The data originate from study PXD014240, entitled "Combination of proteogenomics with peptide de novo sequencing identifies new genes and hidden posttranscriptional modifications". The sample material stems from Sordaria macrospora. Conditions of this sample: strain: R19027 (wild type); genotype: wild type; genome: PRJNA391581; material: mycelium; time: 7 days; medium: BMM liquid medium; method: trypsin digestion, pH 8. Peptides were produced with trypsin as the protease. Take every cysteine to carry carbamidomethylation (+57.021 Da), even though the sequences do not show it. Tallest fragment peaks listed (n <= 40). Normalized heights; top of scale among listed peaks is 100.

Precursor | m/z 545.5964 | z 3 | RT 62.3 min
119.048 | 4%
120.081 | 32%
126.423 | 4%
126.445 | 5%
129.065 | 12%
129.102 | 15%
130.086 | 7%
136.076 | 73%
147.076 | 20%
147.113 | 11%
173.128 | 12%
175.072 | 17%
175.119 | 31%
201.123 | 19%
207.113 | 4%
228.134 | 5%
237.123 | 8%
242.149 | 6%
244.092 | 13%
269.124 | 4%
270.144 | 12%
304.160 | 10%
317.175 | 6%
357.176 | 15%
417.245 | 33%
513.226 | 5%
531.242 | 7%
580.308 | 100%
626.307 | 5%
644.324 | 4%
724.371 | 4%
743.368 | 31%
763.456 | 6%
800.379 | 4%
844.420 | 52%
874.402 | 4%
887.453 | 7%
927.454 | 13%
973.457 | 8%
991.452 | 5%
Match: SSLQDIM(+15.99)TYYLER
Estimated confidence: 0.99
Chemical formula: C71H111N17O25S
Matched intensity: 77%
Bonds covered: 9 of 12
Organism: Sordaria macrospora
Precursor neutral mass: 1633.767 Da
Explained peaks:
136.08,imm(Y)
147.08,a2
173.13,int. SL-CO
175.07,b2
175.12,y1
201.12,int. SL
242.15,int. LQ
244.09,int. QD
270.14,b3-H2O
304.16,y2
357.18,int. LQD
417.25,y3
513.23,b5-H2O
531.24,b5
580.31,y4
626.31,b6-H2O
644.32,b6
743.37,y5
844.42,y6
874.40,b8-H2O
927.45,y7-CH4SO
991.45,y7